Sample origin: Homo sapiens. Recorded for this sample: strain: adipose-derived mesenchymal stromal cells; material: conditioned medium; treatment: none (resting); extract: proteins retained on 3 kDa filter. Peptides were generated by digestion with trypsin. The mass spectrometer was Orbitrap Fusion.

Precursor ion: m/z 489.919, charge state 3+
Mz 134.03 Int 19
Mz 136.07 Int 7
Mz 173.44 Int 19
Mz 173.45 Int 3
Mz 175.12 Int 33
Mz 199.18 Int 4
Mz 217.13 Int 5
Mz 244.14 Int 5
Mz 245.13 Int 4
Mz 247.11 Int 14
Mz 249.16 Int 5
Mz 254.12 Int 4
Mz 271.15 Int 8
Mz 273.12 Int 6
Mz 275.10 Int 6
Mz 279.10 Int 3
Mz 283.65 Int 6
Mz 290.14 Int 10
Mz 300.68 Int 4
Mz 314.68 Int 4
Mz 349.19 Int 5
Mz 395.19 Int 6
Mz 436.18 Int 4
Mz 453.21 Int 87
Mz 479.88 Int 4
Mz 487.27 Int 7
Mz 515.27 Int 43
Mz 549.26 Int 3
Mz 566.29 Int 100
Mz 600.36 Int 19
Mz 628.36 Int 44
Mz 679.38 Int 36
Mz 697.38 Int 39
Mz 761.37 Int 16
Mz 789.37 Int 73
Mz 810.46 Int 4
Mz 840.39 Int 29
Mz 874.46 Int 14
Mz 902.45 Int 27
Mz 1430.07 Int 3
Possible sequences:
- NRPFLC(cm)ILYDR | 99%
PTMs: carboxymethylation on C6
Elemental formula: C66H102N18O18S
Calculated mass: 1466.7340 Da
Explained intensity: 84%
Bonds covered: 8 of 10
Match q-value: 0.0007
Protein: Alpha-1-antiproteinase (SERPINA1, P34955)
Protein's organism: Bos taurus
Order not fixed by the main ion series: N1-R2, P3-F4
Explained peaks: 136.07 (immonium Y) | 175.12 (y1) | 217.13 (int. PF-CO) | 245.13 (int. PF) | 247.11 (int. LC(cm)-CO) | 254.12 (b2-NH3) | 271.15 (b2) | 273.12 (y2-NH3) | 275.10 (int. LC(cm)) | 279.10 (int. YD) | 283.65 (y4²⁺) | 290.14 (y2) | 314.68 (b5²⁺) | 395.19 (b6²⁺) | 436.18 (y3-NH3) | 453.21 (y3) | 487.27 (a4) | 515.27 (b4) | 549.26 (y4-NH3) | 566.29 (y4) | 600.36 (a5) | 628.36 (b5) | 679.38 (y5) | 761.37 (a6) | 789.37 (b6) | 840.39 (y6) | 874.46 (a7) | 902.45 (b7)